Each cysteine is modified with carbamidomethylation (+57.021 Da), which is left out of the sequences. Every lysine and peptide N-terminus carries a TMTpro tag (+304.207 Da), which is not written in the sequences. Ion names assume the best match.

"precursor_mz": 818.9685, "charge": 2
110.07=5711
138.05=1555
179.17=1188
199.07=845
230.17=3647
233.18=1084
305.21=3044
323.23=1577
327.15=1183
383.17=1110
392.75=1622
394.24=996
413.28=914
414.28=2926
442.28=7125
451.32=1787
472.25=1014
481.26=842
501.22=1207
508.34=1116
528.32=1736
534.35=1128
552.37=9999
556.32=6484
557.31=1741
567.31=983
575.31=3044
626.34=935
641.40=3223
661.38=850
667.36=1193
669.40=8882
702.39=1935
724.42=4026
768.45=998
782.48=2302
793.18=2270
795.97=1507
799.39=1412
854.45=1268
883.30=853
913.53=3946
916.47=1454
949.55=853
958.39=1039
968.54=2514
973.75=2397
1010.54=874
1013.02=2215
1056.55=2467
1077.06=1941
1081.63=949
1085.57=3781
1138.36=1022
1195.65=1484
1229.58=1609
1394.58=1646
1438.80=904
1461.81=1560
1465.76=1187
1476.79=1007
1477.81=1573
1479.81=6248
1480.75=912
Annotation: y1 +K 451.32 | y2 +T 552.37 | y4 +GD 724.42 | y6 +LM 968.54 | y7 +L 1081.63 | y8 +N 1195.65 | b1 +H 442.28 | b2 +N 556.32 | b3 +L 669.40 | b4 +L 782.48 | b5 +M 913.53 | b7 +GD 1085.57 | y2-18 534.35 | a1 414.28 | a2 528.32 | a3 641.40 | immonium H 110.07 | cleaved tag 305.21
Peptide matches:
1) HNLLMGDTK | secure
Modifications: only the fixed ones
Monoisotopic mass: 1635.9264 Da
Error: -2.4 ppm
Explained intensity: 50%
Backbone bonds with an ion: 7 of 8
Protein: Catechol O-methyltransferase (COMT, P21964)
Organism: Homo sapiens
Precursor neutral mass: 1635.922 Da
Residues whose order the peaks leave open: G6-D7

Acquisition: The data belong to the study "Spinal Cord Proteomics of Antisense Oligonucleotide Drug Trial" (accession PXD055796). Sample from Homo sapiens. The proteins underwent trypsin digestion. Run on Orbitrap Astral, fragmented with HCD.